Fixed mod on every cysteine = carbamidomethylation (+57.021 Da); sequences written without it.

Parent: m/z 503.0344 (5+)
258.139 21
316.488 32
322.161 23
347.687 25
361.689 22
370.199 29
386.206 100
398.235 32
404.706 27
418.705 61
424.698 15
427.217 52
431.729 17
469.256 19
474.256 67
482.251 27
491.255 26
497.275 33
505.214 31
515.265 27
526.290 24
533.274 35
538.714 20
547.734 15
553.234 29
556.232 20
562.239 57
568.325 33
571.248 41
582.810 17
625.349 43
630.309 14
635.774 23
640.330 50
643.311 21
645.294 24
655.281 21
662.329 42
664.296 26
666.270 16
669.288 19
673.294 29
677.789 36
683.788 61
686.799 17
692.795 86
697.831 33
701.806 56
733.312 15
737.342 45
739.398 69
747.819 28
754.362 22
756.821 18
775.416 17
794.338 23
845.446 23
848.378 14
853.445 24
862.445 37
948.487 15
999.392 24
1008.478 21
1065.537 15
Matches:
- VFHLAGNNQQGGFGGSQQQQEQK plus an aluminium ion in place of three protons (+23.958 Da), site not determined (confidence 40%)
Peak identities:
b7-17^2: 361.69
b7^2: 370.20
b8-17^2: 418.71
b8^2: 427.22
int(FHLA): 469.26
b9-18^2: 482.25
b9^2: 491.26
y8-18^2: 505.21
y4: 556.23
y10-18^2: 562.24
b5: 568.33
y10^2: 571.25
b6: 625.35
y11-18^2: 635.77
y12-18^2: 664.30
y5-18: 666.27
y12^2: 673.29
y13-18^2: 692.80
y13^2: 701.81
b7: 739.40
y14-18^2: 756.82
y6-18: 794.34
b8: 853.45

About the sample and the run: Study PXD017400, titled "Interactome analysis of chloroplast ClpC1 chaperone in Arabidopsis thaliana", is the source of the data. Taxonomy: Arabidopsis thaliana. Sample conditions: material: rosette leaf, StrepTactin affinity eluate. The digestion used trypsin. Acquisition was done on Q Exactive.